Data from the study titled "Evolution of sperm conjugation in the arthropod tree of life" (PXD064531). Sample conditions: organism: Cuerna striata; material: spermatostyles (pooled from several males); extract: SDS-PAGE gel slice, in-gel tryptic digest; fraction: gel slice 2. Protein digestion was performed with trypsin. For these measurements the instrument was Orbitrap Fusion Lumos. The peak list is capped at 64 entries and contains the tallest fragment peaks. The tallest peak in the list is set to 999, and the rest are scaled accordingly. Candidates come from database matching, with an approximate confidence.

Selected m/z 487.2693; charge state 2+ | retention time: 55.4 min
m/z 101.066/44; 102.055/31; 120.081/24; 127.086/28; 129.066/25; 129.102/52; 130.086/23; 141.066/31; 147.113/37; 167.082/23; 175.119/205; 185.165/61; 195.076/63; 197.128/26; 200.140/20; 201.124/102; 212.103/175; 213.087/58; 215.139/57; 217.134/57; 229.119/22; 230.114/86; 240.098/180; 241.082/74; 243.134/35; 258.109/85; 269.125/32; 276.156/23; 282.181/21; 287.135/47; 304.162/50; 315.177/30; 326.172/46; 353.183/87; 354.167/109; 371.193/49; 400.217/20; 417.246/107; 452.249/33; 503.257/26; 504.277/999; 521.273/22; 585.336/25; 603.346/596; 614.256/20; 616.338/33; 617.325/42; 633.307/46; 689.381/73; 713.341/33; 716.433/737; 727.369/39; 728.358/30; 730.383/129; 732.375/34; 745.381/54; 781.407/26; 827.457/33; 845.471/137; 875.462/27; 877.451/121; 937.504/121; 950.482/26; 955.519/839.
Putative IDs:
1. QELVSLER	confident, 99%
Mods: none | Theoretical neutral mass: 972.5240 Da | Precursor mass error: +0.0 ppm | Explained intensity: 60% | Precursor neutral mass: 972.524 Da | Residues the ladder does not order: none
Ion assignments:
Imm-E	102.055
y1	175.119
internal-SL	201.124
internal-EL-CO	215.139
a2	230.114
b2-H2O	240.098
b2-NH3	241.082
internal-EL	243.134
b2	258.109
y2-NH3	287.135
y2	304.162
b3-H2O	353.183
b3-NH3	354.167
b3	371.193
y3-NH3	400.217
y3	417.246
b4-H2O	452.249
y4	504.277
y5-H2O	585.336
y5	603.346
y6	716.433
b7-H2O	781.407
y7-H2O	827.457
y7	845.471